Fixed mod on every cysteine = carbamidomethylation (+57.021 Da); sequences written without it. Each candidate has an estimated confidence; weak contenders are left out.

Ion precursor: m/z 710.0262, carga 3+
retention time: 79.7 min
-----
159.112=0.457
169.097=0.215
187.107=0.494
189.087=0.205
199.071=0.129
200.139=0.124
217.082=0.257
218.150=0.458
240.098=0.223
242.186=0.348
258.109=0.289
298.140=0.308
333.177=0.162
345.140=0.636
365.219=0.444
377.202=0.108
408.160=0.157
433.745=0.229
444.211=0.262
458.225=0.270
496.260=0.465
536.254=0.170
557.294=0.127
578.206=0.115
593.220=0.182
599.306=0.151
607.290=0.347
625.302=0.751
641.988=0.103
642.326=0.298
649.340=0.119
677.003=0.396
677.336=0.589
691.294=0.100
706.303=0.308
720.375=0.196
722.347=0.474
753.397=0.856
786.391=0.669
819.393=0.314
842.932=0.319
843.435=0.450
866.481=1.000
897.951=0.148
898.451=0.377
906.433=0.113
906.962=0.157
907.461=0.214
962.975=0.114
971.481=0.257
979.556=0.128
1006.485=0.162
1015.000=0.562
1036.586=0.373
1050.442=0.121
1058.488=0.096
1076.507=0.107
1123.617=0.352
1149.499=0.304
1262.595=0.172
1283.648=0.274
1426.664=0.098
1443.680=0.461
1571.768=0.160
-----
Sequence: VSEQLKCCSGILKEMFAK
Assignment confidence: 99%
Modified residues: only the fixed ones
Chemical formula: C91H154N24O28S3
Matched intensity: 89%
Backbone bonds with an ion: 16 of 17
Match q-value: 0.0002
From protein: Bromodomain-containing protein 4 (BRD4, O60885)
Location: 350-367
Observed mass: 2127.057 Da
Annotation: 159.112 a2, 169.097 b2-18, 187.107 b2, 189.087 int(SE-28), 199.071 int(SE-18), 200.139 y2-18, 217.082 int(SE), 218.150 y2, 240.098 int(EQ-18), 242.186 int(LK), 258.109 int(EQ), 298.140 b3-18, 345.140 int(SEQ), 365.219 y3, 377.202 y6(2+), 408.160 int(EMF), 433.745 y7(2+), 444.211 b4, 458.225 int(SEQL), 496.260 y4, 536.254 int(KEMF), 557.294 b5, 607.290 y5-18, 625.302 y5, 642.326 y11(2+), 677.003 y17(3+), 677.336 y17(3+) iso1, 722.347 y12(2+), 753.397 y6, 786.391 y13(2+), 842.932 y14(2+), 843.435 y14(2+) iso1, 866.481 y7, 897.951 y15-18(2+), 898.451 y15-17(2+), 906.962 y15(2+), 907.461 y15(2+) iso1, 962.975 y16-17(2+), 971.481 y16(2+), 979.556 y8, 1006.485 y17-17(2+), 1015.000 y17(2+), 1036.586 y9, 1123.617 y10, 1149.499 b10, 1262.595 b11, 1283.648 y11, 1426.664 y12-17, 1443.680 y12, 1571.768 y13

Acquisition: The biological material was derived from Homo sapiens. The sample: strain: HEK293T; material: Myc-BRD4 immunoprecipitate gel band; genotype: overexpression of Myc-BRD4. The protein sample was treated with trypsin for digestion. Precursors were fragmented using HCD; instrument: Orbitrap Fusion Lumos.